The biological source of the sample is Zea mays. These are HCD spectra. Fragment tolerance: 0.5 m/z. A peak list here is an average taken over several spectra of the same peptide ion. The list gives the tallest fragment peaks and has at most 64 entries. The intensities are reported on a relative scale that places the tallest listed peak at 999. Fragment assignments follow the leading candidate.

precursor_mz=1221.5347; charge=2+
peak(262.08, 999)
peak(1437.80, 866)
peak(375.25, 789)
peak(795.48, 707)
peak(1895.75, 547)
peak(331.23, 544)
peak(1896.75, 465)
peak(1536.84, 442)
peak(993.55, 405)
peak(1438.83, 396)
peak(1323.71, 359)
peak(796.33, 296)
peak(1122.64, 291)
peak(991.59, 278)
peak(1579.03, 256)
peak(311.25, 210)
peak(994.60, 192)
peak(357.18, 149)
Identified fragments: 262.08: b2, 331.23: y3, 357.18: b3-H2O, 375.25: b3, 795.48: y7, 796.33: y7 isotope, 993.55: y9, 994.60: y9 isotope, 1122.64: y10, 1323.71: y12, 1437.80: y13, 1438.83: y13 isotope, 1536.84: y14, 1895.75: y17, 1896.75: y17 isotope
Top candidate: M(+15.99)NLGDPDFVNNSEVVSDMMSPK
Chance of being right: 0.90
Modifications: oxidation on M1
Cleavages seen: 10 of 21
Residues whose order the peaks leave open: M1-N2, G4-D5, P6-F8, N11-S12, S16-M19, S20-K22